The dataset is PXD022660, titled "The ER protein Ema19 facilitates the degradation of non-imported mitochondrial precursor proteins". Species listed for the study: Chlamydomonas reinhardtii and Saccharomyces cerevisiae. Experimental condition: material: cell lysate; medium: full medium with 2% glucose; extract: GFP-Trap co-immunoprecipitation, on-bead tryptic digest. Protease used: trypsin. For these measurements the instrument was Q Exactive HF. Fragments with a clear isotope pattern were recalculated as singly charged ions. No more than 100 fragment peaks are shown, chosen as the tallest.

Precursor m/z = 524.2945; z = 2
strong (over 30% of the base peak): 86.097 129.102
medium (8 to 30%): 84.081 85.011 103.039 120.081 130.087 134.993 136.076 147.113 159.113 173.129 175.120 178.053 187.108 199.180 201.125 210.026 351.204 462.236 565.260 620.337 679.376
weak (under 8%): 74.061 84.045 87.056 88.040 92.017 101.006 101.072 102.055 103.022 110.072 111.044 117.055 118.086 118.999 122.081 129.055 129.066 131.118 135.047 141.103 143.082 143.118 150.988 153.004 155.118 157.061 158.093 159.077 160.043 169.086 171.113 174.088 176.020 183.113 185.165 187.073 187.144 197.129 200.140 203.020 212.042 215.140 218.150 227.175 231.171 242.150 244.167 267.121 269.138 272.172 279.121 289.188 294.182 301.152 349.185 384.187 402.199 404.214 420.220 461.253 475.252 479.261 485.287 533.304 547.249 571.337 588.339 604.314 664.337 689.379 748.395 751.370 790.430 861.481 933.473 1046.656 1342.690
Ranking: {"SVLQSLASSR": "95%"}
Molecular formula: C43H78N14O16
Calculated mass: 1046.5720 Da
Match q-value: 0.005
Fragment matches: 84.045 (imm. Q-NH3); 86.097 (imm. L/I); 101.072 (imm. Q); 158.093 (y1-NH3); 159.113 (a2); 175.120 (y1); 187.108 (b2); 349.185 (y3); 420.220 (y4); 533.304 (y5); 620.337 (y6); 748.395 (y7); 861.481 (y8)